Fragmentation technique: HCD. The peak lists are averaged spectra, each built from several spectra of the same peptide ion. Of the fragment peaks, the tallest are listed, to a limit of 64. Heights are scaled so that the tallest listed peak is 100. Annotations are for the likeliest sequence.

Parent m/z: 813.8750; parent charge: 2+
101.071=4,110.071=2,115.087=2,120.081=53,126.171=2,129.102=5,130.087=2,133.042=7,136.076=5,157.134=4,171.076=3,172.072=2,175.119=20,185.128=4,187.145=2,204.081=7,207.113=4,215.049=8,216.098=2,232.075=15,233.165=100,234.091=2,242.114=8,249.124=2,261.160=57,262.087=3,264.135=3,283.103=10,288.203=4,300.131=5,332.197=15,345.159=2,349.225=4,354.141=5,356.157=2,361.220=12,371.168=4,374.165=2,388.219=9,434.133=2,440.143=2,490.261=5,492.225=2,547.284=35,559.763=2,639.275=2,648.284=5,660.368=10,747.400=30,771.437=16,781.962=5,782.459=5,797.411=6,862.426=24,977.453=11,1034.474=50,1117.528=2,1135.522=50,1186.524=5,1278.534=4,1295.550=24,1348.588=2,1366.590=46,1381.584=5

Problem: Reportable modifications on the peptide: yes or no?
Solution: Yes, the peptide has carbamidomethylation on C4.

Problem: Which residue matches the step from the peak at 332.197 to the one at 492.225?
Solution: They sit 160.028 apart, and that matches cysteine (C) with carbamidomethylation (residue mass 160.031).

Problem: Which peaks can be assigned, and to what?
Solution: 175.12 [y1 +R] | 361.22 [y3 +SV] | 490.26 [y4 +E] | 547.28 [y5 +G] | 660.37 [y6 +I] | 747.40 [y7 +S] | 862.43 [y8 +D] | 977.45 [y9 +D] | 1034.47 [y10 +G] | 1135.52 [y11 +T] | 1295.55 [y12 +C(+57.02)] | 648.28 [y12^2] | 1366.59 [y13 +A] | 261.16 [b2 +FI] | 332.20 [b3 +A] | 492.23 [b4 +C(+57.02)] | 1278.53 [y12-NH3] | 639.28 [y12-H2O^2] | 1348.59 [y13-H2O] | 233.17 [a2] | 157.13 [int IA-CO] | 185.13 [int IA] | 204.08 [int AC(+57.02)-CO] | 232.08 [int AC(+57.02)] | 234.09 [int C(+57.02)T-CO] | 262.09 [int C(+57.02)T] | 345.16 [int IAC(+57.02)] | 434.13 [int C(+57.02)TGD] | 120.08 [imm F] | 133.04 [imm C(cam)]

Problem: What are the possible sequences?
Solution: {"FIAC(+57.02)TGDDSIGESVR": "very high, 99%"}

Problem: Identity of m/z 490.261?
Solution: At m/z 490.261: y4, corresponding to the last 4 residues (ESVR), charge 1+.

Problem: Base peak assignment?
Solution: Peak m/z 233.165 -> a2: the first 2 residues (FI), charge 1+, minus CO.

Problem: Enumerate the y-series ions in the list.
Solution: y1, y3, y4, y5, y6, y7, y8, y9, y10, y11, y12 and y13.